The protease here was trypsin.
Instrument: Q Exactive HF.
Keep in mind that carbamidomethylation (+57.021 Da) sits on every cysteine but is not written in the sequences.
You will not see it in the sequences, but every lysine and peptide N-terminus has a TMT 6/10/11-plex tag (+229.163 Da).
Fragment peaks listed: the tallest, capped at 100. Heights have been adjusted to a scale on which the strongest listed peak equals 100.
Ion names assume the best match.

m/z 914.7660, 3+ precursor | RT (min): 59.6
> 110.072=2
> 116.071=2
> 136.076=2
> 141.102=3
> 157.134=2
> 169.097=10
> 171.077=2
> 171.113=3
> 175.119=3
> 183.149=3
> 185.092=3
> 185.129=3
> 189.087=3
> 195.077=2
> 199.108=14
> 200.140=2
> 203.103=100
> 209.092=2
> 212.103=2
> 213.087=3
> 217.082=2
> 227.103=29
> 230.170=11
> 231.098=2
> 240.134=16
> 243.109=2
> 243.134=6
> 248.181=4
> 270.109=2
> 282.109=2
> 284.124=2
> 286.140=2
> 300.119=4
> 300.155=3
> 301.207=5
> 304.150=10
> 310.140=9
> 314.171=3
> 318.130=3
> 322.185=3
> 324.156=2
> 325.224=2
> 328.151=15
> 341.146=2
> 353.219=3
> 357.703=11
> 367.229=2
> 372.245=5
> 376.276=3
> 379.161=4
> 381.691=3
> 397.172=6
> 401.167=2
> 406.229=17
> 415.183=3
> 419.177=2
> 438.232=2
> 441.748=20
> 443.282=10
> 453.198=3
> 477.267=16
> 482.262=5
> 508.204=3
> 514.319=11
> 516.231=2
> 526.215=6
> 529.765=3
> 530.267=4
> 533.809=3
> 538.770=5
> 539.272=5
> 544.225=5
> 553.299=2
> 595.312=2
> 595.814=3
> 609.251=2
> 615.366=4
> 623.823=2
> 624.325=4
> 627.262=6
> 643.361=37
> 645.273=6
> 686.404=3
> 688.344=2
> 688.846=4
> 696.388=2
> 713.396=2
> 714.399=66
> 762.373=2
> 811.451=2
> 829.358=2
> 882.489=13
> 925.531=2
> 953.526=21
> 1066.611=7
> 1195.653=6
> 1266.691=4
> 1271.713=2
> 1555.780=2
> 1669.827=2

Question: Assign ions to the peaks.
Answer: 203.103 = y2 +PS, 304.150 = y3 +T, 301.207 = b1 +A, 372.245 = b2 +A, 443.282 = b3 +A, 514.319 = b4 +A, 643.361 = b5 +E, 714.399 = b6 +A, 811.451 = b7 +P, 882.489 = b8 +A, 953.526 = b9 +A, 1066.611 = b10 +L, 1195.653 = b11 +E, 1266.691 = b12 +A, 1555.780 = b15 +SSD, 1669.827 = b16 +N, 185.092 = y2-H2O, 286.140 = y3-H2O, 415.183 = y4-H2O, 829.358 = y8-H2O, 696.388 = b6-H2O, 615.366 = a5, 686.404 = a6, 925.531 = a9, 141.102 = internal AP-CO, 157.134 = internal AL-CO, 169.097 = internal AP, 171.077 = internal TS-H2O, 171.113 = internal TP-CO, 185.129 = internal AL, 189.087 = internal TS, 199.108 = internal TP, 209.092 = internal PE-H2O, 212.103 = internal NP, 213.087 = internal ET-H2O, 217.082 = internal SE, 227.103 = internal PE, 231.098 = internal ET, 240.134 = internal APA, 243.134 = internal LE, 300.119 = internal ETS-H2O, 310.140 = internal PET-H2O, 314.171 = internal ALE, 318.130 = internal ETS, 324.156 = internal PEP, 328.151 = internal PET, 341.146 = internal NPE, 353.219 = internal PAAL, 419.177 = internal TSET, 453.198 = internal PEPE, 482.262 = internal PAALE, 544.225 = internal PETSE, 553.299 = internal PAALEA, 645.273 = internal PETSET, 230.170 = cleaved tag

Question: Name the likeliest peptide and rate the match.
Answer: AAAAEAPAALEASSDNPEPETSETPS
Reliability: 99%
Could also be: none in contention